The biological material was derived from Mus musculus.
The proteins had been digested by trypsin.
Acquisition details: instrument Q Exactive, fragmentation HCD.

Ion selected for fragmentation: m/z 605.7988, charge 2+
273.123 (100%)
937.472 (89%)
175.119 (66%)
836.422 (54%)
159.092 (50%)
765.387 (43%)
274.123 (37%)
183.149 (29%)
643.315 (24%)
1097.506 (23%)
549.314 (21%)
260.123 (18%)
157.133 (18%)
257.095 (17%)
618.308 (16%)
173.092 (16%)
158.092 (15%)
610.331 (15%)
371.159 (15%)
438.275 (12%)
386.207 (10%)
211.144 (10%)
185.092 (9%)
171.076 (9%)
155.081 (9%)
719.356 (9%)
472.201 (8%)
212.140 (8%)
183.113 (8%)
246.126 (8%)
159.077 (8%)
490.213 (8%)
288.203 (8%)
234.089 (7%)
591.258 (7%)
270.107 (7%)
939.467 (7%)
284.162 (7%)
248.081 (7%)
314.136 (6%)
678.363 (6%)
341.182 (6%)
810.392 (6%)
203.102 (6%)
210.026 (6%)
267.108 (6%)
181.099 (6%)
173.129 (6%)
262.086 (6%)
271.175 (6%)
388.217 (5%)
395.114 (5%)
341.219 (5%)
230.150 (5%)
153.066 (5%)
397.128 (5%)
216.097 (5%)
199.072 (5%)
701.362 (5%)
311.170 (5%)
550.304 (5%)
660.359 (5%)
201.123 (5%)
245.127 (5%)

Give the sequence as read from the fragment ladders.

Precursor: m/z 605.7988; charge: 2+; neutral mass: 1209.583 Da.

The y ions, taken from the C-terminus, build up from water plus a proton (19.018):
y1 175.119: +156.101 = R
y2 288.203: +113.084 = L/I
y4 549.314: +261.111 = possibly F + N (order not shown)
y5 678.363: +129.049 = E
y6 765.387: +87.024 = S
y7 836.422: +71.035 = A
y8 937.472: +101.050 = T
y9 1097.506: +160.034 = C(+57.02)
Intact peptide (MH+) less the final y ion: 113.08 = L/I

Partial sequence: LC[Carbamidomethyl]TASE<261.111>LR. Mass does not tell L from I, so L stands for either.

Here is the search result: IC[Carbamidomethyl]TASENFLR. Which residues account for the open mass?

The gap of 261.111 is NF, calculated 261.111.
Calculated mass 1209.581 Da; observed 1209.583 Da.

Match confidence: 99%
Fragment assignments:
  175.12 y1
  288.20 y2
  549.31 y4
  678.36 y5
  765.39 y6
  836.42 y7
  937.47 y8
  1097.51 y9
  274.12 b2
  158.09 y1-NH3
  271.18 y2-NH3
  660.36 y5-H2O
  246.13 a2
  260.12 int TAS